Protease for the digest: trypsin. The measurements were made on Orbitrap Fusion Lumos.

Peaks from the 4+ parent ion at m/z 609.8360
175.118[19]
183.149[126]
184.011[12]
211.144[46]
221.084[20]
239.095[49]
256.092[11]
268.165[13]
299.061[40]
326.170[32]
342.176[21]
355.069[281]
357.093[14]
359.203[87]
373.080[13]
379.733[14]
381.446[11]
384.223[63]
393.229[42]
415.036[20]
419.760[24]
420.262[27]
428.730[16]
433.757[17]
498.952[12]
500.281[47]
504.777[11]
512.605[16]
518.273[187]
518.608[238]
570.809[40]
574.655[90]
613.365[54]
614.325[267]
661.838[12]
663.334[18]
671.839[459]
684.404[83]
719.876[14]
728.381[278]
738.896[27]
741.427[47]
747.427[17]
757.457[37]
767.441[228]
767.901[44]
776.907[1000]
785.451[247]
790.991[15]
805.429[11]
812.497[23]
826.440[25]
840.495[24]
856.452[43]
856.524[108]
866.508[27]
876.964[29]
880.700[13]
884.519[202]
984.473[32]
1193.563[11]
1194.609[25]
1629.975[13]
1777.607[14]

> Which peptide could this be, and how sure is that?
TRLEIATVPLDSGARPTLGEPSR
Estimated confidence: confident

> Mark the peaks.
* 776.907 = y15 2+
* 671.839 = y13 2+
* 728.381 = y14 2+
* 614.325 = y12 2+
* 785.451 = b7
* 518.608 = y15 3+ 13C
* 767.441 = b7-H2O
* 884.519 = b8
* 518.273 = y15 3+
* 183.149 = int. PL-CO
* 856.524 = a8
* 359.203 = y3
* 684.404 = b6
* 384.223 = b7-H2O 2+
* 613.365 = b5
* 500.281 = b4
* 211.144 = int. PL
* 767.901 = y15-H2O 2+
* 856.452 = y8
* 393.229 = b7 2+
* 570.809 = y11 2+
* 757.457 = a7
* 326.170 = int. PLD
* 876.964 = y17 2+
* 866.508 = b8-H2O
* 826.440 = y16 2+
* 342.176 = y3-NH3
* 175.118 = y1
* 433.757 = b8-H2O 2+
* 428.730 = y8 2+

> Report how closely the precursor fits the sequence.
The m/z should be 609.8356 in theory, so the error is +0.7 ppm.

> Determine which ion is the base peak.
The ion y15 2+ accounts for m/z 776.907: the last 15 residues (PLDSGARPTLGEPSR), charge 2+.

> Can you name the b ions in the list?
b4, b5, b6, b7 and b8.